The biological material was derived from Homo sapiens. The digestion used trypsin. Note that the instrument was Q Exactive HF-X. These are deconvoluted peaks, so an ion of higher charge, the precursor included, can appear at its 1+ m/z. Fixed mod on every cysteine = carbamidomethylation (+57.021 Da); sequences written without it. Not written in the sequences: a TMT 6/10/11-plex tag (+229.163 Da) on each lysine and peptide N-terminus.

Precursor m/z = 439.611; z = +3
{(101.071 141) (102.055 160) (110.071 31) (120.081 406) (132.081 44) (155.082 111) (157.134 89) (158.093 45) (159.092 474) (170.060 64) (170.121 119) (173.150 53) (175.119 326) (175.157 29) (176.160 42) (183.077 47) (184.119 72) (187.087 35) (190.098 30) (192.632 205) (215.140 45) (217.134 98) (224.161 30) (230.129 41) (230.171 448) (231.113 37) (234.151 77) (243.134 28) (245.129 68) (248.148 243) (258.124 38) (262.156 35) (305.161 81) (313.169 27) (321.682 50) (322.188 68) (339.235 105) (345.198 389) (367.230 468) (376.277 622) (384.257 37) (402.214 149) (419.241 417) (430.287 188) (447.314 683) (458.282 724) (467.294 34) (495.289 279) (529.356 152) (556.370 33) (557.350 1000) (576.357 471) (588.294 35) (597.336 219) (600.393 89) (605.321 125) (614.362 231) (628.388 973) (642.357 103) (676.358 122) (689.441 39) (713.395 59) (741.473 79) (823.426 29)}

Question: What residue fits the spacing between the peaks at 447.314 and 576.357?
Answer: Between the peaks lies a gap of 129.043, matching glutamate (E), for which the residue mass is 129.043.

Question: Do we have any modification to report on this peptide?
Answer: No modifications to list.

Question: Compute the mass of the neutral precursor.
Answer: 1315.811 Da, the result of (m/z minus 1.00728) times 3.

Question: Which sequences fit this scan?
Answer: DLVAIEAK [almost certain]

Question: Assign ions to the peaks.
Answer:
imm(E) 102.06
int IE-CO 215.14
y2²⁺ 224.16
intact tag 230.17
int IE 243.13
b1 345.20
y1 376.28
a2 430.29
y2 447.31
b2 458.28
a3 529.36
b3 557.35
y3 576.36
a4 600.39
b4 628.39
y4 689.44
b5 741.47

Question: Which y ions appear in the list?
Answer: y1, y2, y3 and y4.

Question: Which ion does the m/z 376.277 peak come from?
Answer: The m/z 376.277 peak is y1, meaning the last residue (K), charge 1+.

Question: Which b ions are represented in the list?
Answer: b1, b2, b3, b4 and b5.

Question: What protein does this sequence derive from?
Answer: Spectrin beta chain, non-erythrocytic 1 (SPTBN1, Q01082), residues 1004 to 1011.